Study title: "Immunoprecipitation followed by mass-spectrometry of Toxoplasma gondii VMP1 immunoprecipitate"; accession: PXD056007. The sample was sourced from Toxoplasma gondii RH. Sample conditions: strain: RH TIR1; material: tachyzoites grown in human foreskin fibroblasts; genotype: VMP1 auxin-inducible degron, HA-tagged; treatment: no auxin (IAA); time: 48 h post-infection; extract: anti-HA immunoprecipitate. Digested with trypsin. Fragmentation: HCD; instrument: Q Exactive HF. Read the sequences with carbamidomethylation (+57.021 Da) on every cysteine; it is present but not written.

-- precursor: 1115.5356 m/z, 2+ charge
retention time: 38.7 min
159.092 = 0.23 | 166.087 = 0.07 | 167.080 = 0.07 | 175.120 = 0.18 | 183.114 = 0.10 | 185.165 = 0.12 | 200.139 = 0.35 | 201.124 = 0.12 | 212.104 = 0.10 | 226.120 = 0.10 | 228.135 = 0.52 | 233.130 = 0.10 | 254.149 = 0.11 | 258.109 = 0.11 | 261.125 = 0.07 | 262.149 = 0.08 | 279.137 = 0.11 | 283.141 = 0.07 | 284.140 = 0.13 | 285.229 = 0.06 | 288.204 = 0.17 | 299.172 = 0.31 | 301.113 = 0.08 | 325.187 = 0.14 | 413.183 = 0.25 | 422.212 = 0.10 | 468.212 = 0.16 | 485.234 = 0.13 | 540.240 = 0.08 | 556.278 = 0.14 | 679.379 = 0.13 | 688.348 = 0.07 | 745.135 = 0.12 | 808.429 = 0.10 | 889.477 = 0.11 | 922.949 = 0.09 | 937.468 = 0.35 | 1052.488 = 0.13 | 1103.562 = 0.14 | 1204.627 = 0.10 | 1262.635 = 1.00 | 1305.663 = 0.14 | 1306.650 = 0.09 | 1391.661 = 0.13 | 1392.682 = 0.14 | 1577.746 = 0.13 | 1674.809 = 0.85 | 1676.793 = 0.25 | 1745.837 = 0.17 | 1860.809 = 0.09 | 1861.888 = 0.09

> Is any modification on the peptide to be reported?
Modifications to report: none.

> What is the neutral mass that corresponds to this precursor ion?
The expression (m/z − 1.00728) × 2 evaluates to 2229.057 Da.

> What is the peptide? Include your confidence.
NLAADAPWEPLDEEYVEIR
Confidence: 99%

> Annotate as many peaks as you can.
- 159.092: imm(W)
- 175.120: y1
- 200.139: a2
- 228.135: b2
- 258.109: internal AAD
- 284.140: internal PW
- 288.204: y2
- 299.172: b3
- 413.183: internal PWE
- 468.212: b5-NH3
- 485.234: b5
- 556.278: b6
- 679.379: y5
- 808.429: y6
- 937.468: y7
- 1052.488: y8
- 1262.635: y10
- 1391.661: y11
- 1577.746: y12
- 1674.809: y13
- 1745.837: y14

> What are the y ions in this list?
y1, y2, y5, y6, y7, y8, y10, y11, y12, y13 and y14.